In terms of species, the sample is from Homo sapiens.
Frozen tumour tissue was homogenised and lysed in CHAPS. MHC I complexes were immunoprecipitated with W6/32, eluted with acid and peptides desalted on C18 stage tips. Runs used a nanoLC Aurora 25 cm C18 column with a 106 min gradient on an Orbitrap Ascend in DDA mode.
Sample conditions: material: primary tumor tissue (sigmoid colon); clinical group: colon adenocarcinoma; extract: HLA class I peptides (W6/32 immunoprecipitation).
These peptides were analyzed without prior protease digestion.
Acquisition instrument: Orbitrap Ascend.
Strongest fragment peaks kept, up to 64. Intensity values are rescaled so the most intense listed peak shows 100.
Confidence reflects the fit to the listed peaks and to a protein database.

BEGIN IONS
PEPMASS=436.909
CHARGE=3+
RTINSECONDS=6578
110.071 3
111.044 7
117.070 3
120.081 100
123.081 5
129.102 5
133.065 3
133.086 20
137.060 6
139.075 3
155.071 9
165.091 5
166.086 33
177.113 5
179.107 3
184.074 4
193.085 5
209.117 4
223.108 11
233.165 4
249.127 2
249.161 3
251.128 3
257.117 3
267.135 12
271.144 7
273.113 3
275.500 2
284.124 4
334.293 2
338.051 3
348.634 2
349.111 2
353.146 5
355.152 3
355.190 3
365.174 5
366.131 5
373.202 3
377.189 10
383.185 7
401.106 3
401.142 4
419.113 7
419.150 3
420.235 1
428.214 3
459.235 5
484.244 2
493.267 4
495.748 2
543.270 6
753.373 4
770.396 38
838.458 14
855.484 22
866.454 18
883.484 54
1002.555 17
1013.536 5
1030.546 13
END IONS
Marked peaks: 166.086 -> y1 +F, 543.270 -> b4, 770.396 -> b6 +LN, 883.484 -> b7 +L, 1030.546 -> b8 +F, 753.373 -> b6-NH3, 377.189 -> b6-NH3++, 866.454 -> b7-NH3, 1013.536 -> b8-NH3, 855.484 -> a7, 1002.555 -> a8, 110.071 -> H immonium, 120.081 -> F immonium
ID: KYNHLNLFLF
Certainty: 99%
Modifications: none | Molecular formula: C65H93N15O14 | Theoretical neutral mass: 1307.7026 Da | Bond coverage: 5 of 9 | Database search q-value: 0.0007 | Species: Homo sapiens | Observed mass: 1307.705 Da | Residues whose order the peaks leave open: K1-H4, L5-N6